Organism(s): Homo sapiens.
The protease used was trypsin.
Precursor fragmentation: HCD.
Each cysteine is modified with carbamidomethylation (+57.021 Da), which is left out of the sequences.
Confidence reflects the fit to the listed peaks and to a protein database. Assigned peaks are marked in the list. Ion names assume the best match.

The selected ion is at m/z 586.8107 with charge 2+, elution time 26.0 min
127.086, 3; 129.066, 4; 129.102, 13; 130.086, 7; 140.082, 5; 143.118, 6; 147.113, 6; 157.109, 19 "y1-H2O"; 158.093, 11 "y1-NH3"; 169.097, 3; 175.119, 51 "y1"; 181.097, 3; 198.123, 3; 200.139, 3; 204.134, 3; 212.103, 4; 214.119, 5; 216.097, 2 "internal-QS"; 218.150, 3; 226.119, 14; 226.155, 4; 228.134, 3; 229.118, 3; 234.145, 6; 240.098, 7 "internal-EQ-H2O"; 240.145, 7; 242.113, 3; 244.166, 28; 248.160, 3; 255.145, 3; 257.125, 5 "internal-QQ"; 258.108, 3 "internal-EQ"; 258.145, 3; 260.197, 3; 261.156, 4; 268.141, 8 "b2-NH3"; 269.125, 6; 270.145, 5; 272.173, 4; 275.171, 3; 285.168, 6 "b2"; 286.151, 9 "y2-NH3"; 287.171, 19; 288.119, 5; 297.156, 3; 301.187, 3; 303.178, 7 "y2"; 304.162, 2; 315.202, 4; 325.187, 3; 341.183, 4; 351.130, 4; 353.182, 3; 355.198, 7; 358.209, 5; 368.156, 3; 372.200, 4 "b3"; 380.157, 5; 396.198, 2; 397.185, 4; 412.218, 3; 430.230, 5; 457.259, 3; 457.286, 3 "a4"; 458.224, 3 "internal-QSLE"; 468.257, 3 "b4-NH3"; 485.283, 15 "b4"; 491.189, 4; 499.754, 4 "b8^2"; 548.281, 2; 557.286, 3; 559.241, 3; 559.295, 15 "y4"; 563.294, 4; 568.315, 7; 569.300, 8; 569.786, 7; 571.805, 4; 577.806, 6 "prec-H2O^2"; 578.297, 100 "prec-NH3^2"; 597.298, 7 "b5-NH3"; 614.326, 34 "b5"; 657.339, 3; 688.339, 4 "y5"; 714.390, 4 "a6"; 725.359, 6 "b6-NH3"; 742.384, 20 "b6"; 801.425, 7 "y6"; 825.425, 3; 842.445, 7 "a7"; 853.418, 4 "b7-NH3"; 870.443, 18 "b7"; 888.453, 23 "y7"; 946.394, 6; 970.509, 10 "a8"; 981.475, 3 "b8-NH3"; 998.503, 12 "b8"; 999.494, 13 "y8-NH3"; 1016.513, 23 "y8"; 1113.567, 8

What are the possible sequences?
RQSLEQQQR
Est. probability: 0.99

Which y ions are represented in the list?
y1, y2, y4, y5, y6, y7 and y8.

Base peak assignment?
Peak m/z 578.297 -> prec-NH3^2: the whole peptide after loss of ammonia.